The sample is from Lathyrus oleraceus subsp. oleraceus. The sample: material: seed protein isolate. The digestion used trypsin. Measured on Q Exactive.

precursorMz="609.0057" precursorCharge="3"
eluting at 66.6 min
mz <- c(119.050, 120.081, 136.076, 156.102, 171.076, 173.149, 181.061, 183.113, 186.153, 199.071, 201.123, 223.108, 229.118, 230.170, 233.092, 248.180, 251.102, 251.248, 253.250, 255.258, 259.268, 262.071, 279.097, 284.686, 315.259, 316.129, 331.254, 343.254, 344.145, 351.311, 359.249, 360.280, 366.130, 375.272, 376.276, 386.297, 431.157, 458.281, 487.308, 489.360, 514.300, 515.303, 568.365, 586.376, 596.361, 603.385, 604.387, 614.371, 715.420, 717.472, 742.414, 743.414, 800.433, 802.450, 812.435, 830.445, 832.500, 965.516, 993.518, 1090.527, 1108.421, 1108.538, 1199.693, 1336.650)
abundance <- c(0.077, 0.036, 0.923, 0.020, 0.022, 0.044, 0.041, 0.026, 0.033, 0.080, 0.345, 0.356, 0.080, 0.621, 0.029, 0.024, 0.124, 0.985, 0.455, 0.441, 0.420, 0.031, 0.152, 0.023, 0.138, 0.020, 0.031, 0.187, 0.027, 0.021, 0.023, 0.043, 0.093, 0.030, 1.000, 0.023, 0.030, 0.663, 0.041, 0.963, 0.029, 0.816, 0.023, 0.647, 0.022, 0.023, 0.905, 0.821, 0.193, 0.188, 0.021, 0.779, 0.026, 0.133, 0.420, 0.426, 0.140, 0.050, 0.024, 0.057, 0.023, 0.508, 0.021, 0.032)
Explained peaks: imm(Y) (136.076); int. VE-CO (201.123); int. SY-CO (223.108); int. VE (229.118); tag ion (230.170); int. SY-H2O (233.092); int. SY (251.102); int. YD (279.097); a1 (315.259); b1 (343.254); int. DID (344.145); y1-NH3 (359.249); int. SYD (366.130); y1 (376.276); b2 (458.281); a3 (487.308); y2 (489.360); b3 (515.303); y3-H2O (586.376); b4-H2O (596.361); y3 (604.387); b4 (614.371); a5 (715.420); y4 (717.472); b5 (743.414); a6 (802.450); b6-H2O (812.435); b6 (830.445); y5 (832.500); a7 (965.516); b7 (993.518); b8-H2O (1090.527); b8 (1108.538); b10 (1336.650)
Leading candidate: (tmt)-LDGVESYDIDLK(tmt)
Confidence in the match: confident
Mods: a TMT 6/10/11-plex tag on the N-terminus and a TMT 6/10/11-plex tag on K12
Molecular formula: C76[13C]8H135N15[15N]2O27
Calculated mass: 1823.9922 Da
Cleavages seen: 11 of 11
Protein: HMA domain-containing protein (KIW84_064817, A0A9D4WDN4)
Position in protein: 223-234
Species: Pisum sativum
Precursor neutral mass: 1823.995 Da